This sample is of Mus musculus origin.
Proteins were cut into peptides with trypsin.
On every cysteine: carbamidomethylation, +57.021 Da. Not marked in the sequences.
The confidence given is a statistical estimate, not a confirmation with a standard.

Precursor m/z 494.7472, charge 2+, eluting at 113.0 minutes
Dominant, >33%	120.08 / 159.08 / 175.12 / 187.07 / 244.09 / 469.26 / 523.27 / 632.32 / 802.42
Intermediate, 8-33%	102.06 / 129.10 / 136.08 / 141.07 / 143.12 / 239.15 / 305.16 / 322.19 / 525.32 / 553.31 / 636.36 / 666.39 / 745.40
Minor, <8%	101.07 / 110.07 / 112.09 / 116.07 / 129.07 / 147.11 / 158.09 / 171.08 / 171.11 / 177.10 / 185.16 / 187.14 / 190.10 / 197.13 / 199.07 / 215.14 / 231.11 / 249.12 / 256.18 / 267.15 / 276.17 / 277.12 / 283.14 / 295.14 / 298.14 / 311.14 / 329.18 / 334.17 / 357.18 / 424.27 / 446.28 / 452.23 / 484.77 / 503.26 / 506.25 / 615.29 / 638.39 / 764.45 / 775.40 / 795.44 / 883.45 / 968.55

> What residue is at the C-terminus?
R = arginine.

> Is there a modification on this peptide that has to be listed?
Modifications to report: none.

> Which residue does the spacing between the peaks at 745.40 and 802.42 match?
Delta = 57.02; match: glycine (G) (residue mass 57.02).

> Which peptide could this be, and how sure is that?
DAGLYFFR - 99%

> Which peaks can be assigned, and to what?
175.12: y(1)
322.19: y(2)
469.26: y(3)
632.32: y(4)
745.40: y(5)
802.42: y(6)
187.07: b(2)
244.09: b(3)
357.18: b(4)
158.09: y(1)-NH3
305.16: y(2)-NH3
452.23: y(3)-NH3
615.29: y(4)-NH3
159.08: a(2)
329.18: a(4)
101.07: AG-CO internal
129.07: AG internal
143.12: GL-CO internal
171.11: GL internal
267.15: FF-CO internal
283.14: YF-CO internal
295.14: FF internal
311.14: YF internal
334.17: GLY internal
112.09: imm R-NH3
120.08: imm F
136.08: imm Y

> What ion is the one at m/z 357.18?
The peak at m/z 357.18 belongs to b(4), i.e. the first 4 residues (DAGL), charge 1+.

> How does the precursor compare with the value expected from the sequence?
The m/z calculates to 494.7480, so the error is -1.6 ppm.

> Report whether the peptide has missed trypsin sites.
None.